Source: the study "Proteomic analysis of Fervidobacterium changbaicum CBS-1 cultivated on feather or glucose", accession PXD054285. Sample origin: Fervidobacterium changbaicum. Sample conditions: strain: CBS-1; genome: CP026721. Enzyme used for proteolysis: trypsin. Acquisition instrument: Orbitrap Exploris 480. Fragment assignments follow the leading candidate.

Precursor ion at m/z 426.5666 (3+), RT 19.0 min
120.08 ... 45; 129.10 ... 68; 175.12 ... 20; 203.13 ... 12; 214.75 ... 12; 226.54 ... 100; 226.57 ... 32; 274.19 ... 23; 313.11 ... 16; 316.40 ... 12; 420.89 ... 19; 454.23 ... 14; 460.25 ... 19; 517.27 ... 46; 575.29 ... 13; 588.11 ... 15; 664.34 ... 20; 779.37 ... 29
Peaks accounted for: 120.08 = imm(F) | 175.12 = y1 | 274.19 = y2 | 420.89 = parent-17^3+ | 454.23 = y8^2+ | 460.25 = y4 | 517.27 = y5 | 575.29 = y10^2+ | 664.34 = y6 | 779.37 = y7
Plausible peptides:
1. KIEKDFGGEVR [99%]
Modified residues: none; Calculated monoisotopic mass: 1276.6776 Da; Error: +0.3 ppm; Cleavages seen: 8 of 10; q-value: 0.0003